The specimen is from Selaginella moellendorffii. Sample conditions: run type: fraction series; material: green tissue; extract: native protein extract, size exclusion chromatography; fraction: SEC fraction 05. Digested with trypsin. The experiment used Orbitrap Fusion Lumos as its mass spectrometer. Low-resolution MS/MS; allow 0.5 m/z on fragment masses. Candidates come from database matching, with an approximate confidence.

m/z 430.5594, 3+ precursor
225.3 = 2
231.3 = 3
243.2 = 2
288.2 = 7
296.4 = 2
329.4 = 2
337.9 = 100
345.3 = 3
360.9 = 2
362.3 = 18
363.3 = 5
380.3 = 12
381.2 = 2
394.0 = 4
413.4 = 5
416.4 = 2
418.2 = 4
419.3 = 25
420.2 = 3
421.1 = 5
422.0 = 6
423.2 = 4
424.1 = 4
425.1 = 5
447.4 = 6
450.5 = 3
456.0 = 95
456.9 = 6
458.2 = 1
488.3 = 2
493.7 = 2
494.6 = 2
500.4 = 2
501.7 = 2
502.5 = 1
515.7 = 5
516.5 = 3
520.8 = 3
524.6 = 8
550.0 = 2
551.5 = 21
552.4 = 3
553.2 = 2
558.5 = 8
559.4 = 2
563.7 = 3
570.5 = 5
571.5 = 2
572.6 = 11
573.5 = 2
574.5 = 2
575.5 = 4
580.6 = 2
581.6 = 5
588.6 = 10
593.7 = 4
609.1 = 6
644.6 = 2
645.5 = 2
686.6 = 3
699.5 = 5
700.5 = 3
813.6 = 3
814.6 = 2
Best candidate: NKHPNEFYLK
Confidence: 0.99
Alternatives: none
Formula: C60H88N16O16 | Calculated mass: 1288.6564 Da | Precursor error: -0.0 ppm | Order not shown by the fragments: K2-H3, F7-L9
Interpreted peaks:
- b5 2+, 296.4
- b3-H2O, 362.3
- b3, 380.3
- b3 M+1, 381.2
- y7 2+, 456.0
- y4, 570.5
- y4 M+1, 571.5
- b9 2+, 572.6
- y9 2+, 588.6
- y5, 699.5
- y5 M+1, 700.5
- y6, 813.6
- y6 M+1, 814.6